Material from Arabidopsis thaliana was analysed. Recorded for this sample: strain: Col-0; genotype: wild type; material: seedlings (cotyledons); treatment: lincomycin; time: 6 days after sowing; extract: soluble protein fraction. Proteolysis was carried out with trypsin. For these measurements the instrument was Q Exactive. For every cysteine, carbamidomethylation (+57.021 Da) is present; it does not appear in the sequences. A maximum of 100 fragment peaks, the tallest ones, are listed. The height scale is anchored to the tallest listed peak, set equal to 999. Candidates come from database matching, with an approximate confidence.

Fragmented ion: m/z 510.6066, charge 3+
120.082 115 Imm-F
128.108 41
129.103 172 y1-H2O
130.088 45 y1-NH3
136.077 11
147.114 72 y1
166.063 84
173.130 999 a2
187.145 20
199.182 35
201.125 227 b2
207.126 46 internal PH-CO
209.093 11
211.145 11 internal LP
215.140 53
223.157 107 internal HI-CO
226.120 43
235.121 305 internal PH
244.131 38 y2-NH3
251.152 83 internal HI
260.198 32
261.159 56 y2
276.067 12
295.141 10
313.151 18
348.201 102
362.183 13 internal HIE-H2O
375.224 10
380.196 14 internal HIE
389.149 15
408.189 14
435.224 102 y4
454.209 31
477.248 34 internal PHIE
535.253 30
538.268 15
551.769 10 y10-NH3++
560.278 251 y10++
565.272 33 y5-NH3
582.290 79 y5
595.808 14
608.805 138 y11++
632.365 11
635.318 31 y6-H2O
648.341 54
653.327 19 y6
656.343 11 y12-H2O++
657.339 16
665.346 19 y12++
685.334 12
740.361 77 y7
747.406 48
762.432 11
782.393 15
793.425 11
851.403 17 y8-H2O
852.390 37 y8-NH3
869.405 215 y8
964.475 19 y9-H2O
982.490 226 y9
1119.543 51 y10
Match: SLLPHIESAFSSNK, probability 99%
Modifications: none
Formula: C68H108N18O22
Matched intensity: 82%
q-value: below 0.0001
Precursor neutral mass: 1528.798 Da